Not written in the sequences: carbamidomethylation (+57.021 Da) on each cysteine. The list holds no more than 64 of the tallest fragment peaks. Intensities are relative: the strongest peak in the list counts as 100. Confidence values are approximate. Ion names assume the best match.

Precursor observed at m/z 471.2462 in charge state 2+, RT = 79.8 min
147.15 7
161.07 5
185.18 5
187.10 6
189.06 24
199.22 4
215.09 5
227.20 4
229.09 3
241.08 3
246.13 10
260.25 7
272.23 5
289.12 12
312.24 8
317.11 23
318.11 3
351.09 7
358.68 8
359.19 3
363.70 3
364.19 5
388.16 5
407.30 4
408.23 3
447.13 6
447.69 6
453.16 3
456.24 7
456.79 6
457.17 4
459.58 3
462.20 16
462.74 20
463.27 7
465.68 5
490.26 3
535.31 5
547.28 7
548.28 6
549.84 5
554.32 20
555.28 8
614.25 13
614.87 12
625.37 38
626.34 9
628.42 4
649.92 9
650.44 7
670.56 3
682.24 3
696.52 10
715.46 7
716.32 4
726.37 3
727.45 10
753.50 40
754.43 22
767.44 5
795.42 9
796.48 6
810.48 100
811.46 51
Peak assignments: 147.15 -> y1+ +K, 260.25 -> y2+ +I, 407.30 -> y3+ +F, 554.32 -> y4+ +F, 625.37 -> y5+ +A, 696.52 -> y6+ +A, 753.50 -> y7+ +G, 810.48 -> y8+ +G, 189.06 -> b2+ +MG, 246.13 -> b3+ +G, 317.11 -> b4+ +A, 388.16 -> b5+ +A, 535.31 -> b6+ +F, 682.24 -> b7+ +F, 795.42 -> b8+ +I, 161.07 -> a2+, 289.12 -> a4+, 767.44 -> a8+, 462.20 -> parent-H2O++, 555.28 -> y4+ isotope, 626.34 -> y5+ isotope, 754.43 -> y7+ isotope, 811.46 -> y8+ isotope
Ranked matches:
#1 MGGAAFFIK: 99%
Mods: none; Intensity explained: 64%; Backbone bonds with an ion: 8 of 8; Source protein: cGMP-dependent protein kinase (AB1Y20_020340, A0AB34JUU7); Residues whose order the peaks leave open: none

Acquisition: The biological material was derived from Prymnesium parvum. Experimental condition: strain: 12B1; material: lyophilized cell pellet; extract: tryptic peptides (urea/SDS lysate). The protease here was trypsin. The peptide ions were fragmented by CID; the mass spectrometer was Orbitrap Fusion. Fragments were measured at unit resolution, so match them within 0.5 m/z.